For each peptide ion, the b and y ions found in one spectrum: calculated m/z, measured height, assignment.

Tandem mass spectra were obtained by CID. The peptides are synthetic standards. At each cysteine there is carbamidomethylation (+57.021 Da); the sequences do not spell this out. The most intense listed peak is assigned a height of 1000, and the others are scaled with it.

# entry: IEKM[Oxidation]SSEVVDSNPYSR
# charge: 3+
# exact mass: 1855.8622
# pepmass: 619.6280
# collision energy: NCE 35
175.119	4 = y1
186.118	2 = b3++
213.111	5 = y3++
243.134	45 = b2
259.636	3 = b4++
261.637	122 = y4++
262.151	122 = y2
303.152	2 = b5++
318.659	45 = y5++
362.175	15 = y6++
371.229	16 = b3
411.189	93 = b7++
419.688	43 = y7++
425.214	49 = y3
460.723	422 = b8++
469.222	194 = y8++
510.258	572 = b9++
518.264	64 = b4
518.757	64 = y9++
522.267	1000 = y4
567.771	641 = b10++
583.278	25 = y10++
605.296	50 = b5
611.287	325 = b11++
636.310	259 = y5
668.308	703 = b12++
670.310	13 = y12++
692.328	17 = b6
716.835	21 = b13++
723.342	312 = y6
743.828	27 = y13++
807.875	107 = y14++
821.371	295 = b7
838.369	687 = y7
841.883	35 = b15++
872.396	56 = y15++
920.439	364 = b8
937.437	214 = y8
1019.508	91 = b9
1036.506	43 = y9
1134.535	19 = b10
1165.548	1 = y10
1221.567	7 = b11
1335.610	20 = b12
END

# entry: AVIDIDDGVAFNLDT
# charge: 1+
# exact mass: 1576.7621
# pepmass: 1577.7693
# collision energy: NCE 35
462.219	19 = y4
512.308	140 = b5
609.288	180 = y5
627.335	214 = b6
680.325	149 = y6
742.362	97 = b7
799.383	236 = b8
836.415	259 = y8
898.452	1000 = b9
951.442	322 = y9
969.489	686 = b10
1066.469	323 = y10
1116.557	630 = b11
1179.553	110 = y11
1230.600	260 = b12
1294.580	120 = y12
1343.684	695 = b13
1407.664	49 = y13
1458.711	357 = b14
END

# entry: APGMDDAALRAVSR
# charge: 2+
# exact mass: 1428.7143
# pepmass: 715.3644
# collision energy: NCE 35
226.119	12 = b3
262.151	26 = y2
357.159	37 = b4
361.219	17 = y3
386.743	6 = y7++
422.262	417 = y8++
432.257	78 = y4
472.186	44 = b5
479.775	466 = y9++
499.740	13 = b10++
535.258	18 = b11++
537.289	36 = y10++
584.793	41 = b12++
587.213	158 = b6
588.358	37 = y5
602.809	43 = y11++
628.309	25 = b13++
631.320	1000 = y12++
658.250	31 = b7
679.846	101 = y13++
701.442	39 = y6
729.287	20 = b8
772.479	23 = y7
842.371	8 = b9
843.516	207 = y8
958.543	55 = y9
998.472	44 = b10
1069.510	20 = b11
1073.570	16 = y10
1168.578	23 = b12
1204.610	6 = y11
1255.610	41 = b13
1261.632	5 = y12
1358.685	1 = y13
END

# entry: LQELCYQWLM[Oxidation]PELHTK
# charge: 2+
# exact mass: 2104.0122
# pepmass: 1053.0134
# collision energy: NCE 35
371.193	71 = b3
385.219	73 = y3
484.277	49 = b4
498.303	102 = y4
627.346	22 = y5
644.307	35 = b5
724.399	1000 = y6
731.363	4 = y11++
807.371	340 = b6
811.379	62 = y12++
867.921	64 = y13++
871.434	530 = y7
929.437	24 = b14++
932.442	200 = y14++
935.429	114 = b7
979.961	44 = b15++
984.518	277 = y8
996.471	55 = y15++
1121.508	160 = b8
1170.598	365 = y9
1234.593	278 = b9
1298.656	173 = y10
1381.628	426 = b10
1461.719	235 = y11
1478.681	5 = b11
1607.723	45 = b12
1621.750	196 = y12
1720.807	52 = b13
1734.834	49 = y13
1857.866	57 = b14
1863.877	44 = y14
1958.914	5 = b15
END